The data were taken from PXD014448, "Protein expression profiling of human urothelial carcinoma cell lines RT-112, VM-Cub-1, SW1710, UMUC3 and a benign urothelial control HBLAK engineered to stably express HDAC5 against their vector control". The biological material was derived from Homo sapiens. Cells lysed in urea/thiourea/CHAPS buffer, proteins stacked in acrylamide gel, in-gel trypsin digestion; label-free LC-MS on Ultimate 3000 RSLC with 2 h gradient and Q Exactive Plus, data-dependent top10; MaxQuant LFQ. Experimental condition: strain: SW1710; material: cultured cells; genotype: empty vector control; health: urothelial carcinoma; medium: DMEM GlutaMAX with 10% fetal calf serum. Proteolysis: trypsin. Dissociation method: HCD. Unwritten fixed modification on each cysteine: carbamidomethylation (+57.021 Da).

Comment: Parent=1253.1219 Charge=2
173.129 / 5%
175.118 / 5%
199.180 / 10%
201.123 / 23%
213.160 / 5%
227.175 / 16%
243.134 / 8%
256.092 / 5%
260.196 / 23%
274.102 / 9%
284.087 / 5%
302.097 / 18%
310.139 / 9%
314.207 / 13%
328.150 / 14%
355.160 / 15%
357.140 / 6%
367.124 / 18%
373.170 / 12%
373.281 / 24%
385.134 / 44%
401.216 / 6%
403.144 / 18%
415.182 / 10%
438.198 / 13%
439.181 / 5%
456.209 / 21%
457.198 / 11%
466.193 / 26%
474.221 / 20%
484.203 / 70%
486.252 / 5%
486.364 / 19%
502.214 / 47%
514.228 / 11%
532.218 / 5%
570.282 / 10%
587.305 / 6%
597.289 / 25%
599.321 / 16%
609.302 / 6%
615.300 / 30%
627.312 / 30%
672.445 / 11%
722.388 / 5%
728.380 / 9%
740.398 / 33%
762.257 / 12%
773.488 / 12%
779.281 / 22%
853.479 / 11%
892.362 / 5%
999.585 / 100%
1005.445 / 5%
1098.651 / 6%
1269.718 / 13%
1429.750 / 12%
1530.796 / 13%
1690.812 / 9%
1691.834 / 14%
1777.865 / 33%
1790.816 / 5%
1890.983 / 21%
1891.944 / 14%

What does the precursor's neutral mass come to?
In daltons, 2504.229, from (m/z − 1.00728) × 2.

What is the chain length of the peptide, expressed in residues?
Residues: 22.

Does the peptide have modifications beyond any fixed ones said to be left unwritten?
No, none.

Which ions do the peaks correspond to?
260.196 [y2 +LK], 373.281 [y3 +I], 486.364 [y4 +I], 672.445 [y5 +W], 773.488 [y6 +T], 999.585 [y8 +PE], 1098.651 [y9 +V], 1269.718 [y11 +GN], 1429.750 [y12 +C], 1530.796 [y13 +T], 1690.812 [y14 +C], 1777.865 [y15 +S], 302.097 [b3 +EGD], 403.144 [b4 +T], 502.214 [b5 +V], 615.300 [b6 +I], 728.380 [b7 +I], 284.087 [b3-H2O], 385.134 [b4-H2O], 484.203 [b5-H2O], 597.289 [b6-H2O], 274.102 [a3], 474.221 [a5], 587.305 [a6], 173.129 [internal TV-CO], 199.180 [internal II-CO], 201.123 [internal TV], 213.160 [internal VI], 227.175 [internal II], 310.139 [internal PET-H2O], 314.207 [internal TVI], 328.150 [internal PET], 373.170 [internal GDTV], 401.216 [internal TWI], 514.228 [internal PETW], 627.312 [internal PETWI], 740.398 [internal PETWII]

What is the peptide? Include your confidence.
EGDTVIISCTCGNVPETWIILK
Match probability: 99%
Runners-up: nothing close

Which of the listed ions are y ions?
y2, y3, y4, y5, y6, y8, y9, y11, y12, y13, y14 and y15.